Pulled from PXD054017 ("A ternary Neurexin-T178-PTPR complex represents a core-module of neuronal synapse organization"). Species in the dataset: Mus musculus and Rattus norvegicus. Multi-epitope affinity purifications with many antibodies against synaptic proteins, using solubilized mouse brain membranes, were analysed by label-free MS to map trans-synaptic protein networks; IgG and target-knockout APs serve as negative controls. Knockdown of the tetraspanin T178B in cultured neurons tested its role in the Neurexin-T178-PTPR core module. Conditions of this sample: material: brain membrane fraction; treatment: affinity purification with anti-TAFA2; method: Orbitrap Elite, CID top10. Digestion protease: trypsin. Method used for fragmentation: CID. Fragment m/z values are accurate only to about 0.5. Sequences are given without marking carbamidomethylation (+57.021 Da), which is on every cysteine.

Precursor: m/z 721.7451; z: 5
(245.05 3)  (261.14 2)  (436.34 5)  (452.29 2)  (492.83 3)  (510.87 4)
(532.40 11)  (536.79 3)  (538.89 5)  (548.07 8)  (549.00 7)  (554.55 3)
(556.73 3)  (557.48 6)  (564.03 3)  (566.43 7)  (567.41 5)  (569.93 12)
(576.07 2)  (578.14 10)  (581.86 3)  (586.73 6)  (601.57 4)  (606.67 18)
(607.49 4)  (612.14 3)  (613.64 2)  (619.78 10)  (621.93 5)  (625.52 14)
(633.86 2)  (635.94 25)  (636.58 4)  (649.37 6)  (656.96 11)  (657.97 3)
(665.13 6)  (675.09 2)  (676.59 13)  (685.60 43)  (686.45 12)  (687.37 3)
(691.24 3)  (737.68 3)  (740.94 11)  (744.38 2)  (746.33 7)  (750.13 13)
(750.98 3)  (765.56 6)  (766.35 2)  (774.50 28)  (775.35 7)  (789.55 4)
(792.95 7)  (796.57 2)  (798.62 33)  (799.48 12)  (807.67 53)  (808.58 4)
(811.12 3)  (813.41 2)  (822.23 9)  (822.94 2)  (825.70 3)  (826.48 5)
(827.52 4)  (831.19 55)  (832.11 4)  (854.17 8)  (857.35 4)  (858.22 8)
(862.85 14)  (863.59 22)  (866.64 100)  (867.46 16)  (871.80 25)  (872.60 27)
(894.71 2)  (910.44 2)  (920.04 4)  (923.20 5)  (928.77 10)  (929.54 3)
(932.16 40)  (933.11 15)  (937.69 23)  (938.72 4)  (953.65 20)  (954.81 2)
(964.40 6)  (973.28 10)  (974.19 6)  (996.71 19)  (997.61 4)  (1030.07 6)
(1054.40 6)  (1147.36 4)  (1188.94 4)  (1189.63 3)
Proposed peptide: KLEDAEKEEEQSMLAMEDEGTVQLPLEGHYR [0.90]
Chemical formula: C152H242N40O57S2 | Theoretical neutral mass: 3603.6709 Da | Error: +5.1 ppm | Matched intensity: 48% | Bond coverage: 10 of 30 | Order not shown by the fragments: K1-L14, V22-P25, L26-E27, G28-R31
Assigned peaks:
| m/z | ion |
|---|---|
| 532.40 | y4 |
| 578.14 | b15^3 |
| 606.67 | y10^2 |
| 625.52 | y16^3 |
| 656.96 | y11^2 |
| 685.60 | y12^2 |
| 750.13 | y13^2 |
| 774.50 | y6 |
| 775.35 | y6 isotope |
| 807.67 | y14^2 |
| 831.19 | b14^2 |
| 866.64 | b15^2 |
| 871.80 | y15^2 or y7 |
| 928.77 | y16-18^2 |
| 932.16 | b16^2 |
| 937.69 | y16^2 |
| 973.28 | y17^2 |
| 996.71 | b17^2 |